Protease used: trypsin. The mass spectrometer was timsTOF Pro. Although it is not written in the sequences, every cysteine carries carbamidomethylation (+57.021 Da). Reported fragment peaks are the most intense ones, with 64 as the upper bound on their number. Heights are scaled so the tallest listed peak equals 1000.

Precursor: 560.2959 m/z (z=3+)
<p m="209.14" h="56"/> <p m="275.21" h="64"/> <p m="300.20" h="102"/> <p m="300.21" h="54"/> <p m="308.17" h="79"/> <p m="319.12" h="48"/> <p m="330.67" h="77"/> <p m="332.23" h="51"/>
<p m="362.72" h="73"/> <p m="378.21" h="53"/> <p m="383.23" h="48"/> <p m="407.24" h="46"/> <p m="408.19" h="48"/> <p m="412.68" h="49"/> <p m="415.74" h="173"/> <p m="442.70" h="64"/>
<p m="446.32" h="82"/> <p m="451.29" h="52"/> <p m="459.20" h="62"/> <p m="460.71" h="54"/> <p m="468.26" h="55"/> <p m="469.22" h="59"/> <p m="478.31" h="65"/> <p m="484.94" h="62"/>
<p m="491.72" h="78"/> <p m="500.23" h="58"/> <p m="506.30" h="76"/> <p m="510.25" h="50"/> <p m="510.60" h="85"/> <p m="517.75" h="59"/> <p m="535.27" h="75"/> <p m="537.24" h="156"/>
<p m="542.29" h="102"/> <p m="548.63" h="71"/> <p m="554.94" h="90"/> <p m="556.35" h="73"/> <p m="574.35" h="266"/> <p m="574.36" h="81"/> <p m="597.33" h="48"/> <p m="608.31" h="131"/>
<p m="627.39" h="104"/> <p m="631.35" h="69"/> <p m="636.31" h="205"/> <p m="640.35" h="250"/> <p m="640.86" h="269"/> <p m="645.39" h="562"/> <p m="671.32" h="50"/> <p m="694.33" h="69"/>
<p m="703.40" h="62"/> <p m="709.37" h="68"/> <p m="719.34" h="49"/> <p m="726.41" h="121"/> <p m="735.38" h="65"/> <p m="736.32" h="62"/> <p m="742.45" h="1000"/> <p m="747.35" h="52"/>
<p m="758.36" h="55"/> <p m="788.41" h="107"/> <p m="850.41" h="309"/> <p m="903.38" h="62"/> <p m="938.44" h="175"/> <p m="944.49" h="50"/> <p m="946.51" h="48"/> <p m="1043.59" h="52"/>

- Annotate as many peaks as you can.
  {"275.21": "y2", "332.23": "y3", "574.36": "y5", "645.39": "y6", "742.45": "y7", "944.49": "y9", "1043.59": "y10", "640.35": "y12^2+", "537.24": "b5", "636.31": "b6", "735.38": "b7", "850.41": "b8", "469.22": "b9^2+", "517.75": "b10^2+", "556.35": "y5-H2O", "627.39": "y6-H2O", "362.72": "y7-H2O^2+", "631.35": "y12-H2O^2+", "460.71": "b9-NH3^2+", "694.33": "b14-NH3^2+", "308.17": "internal GIH", "640.86": "y12^2+ 13C"}

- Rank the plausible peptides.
  DNGIHVVDSPAEIGKK
Assignment confidence: 0.99

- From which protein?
  Succinate--CoA ligase [ADP-forming] subunit alpha (sucD, A5FFV4), residues 269 to 284.

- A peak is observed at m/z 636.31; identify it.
  m/z 636.31 is b6: the first 6 residues (DNGIHV), charge 1+.